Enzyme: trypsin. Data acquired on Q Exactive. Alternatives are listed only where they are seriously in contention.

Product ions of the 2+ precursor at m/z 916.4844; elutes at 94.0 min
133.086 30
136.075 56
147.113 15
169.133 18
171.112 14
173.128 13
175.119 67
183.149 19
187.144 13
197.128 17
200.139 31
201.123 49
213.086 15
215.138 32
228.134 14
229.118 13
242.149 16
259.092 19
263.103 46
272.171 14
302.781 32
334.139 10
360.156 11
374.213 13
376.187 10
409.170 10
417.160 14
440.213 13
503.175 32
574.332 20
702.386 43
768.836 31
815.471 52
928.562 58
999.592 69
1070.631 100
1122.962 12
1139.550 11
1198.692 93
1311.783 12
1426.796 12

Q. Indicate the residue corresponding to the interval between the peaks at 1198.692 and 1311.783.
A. A gap of 113.091 fits leucine or isoleucine (L/I), residue mass 113.084.

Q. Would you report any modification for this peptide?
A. No reportable modification.

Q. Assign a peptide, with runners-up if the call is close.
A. EEFDIQAALLQSLQAR
How sure: near certain
Next best: none

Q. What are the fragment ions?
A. 173.128 [int(SL-CO)] | 175.119 [y(1)+] | 201.123 [int(SL)] | 229.118 [int(DI)] | 242.149 [int(IQ)] | 259.092 [b(2)+] | 263.103 [int(FD)] | 374.213 [y(3)+] | 376.187 [int(FDI)] | 503.175 [b(4)-H2O+] | 574.332 [y(5)+] | 702.386 [y(6)+] | 815.471 [y(7)+] | 928.562 [y(8)+] | 999.592 [y(9)+] | 1070.631 [y(10)+] | 1198.692 [y(11)+] | 1311.783 [y(12)+] | 1426.796 [y(13)+]

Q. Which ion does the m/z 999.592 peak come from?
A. That peak, m/z 999.592, is y(9)+: the last 9 residues (ALLQSLQAR), charge 1+.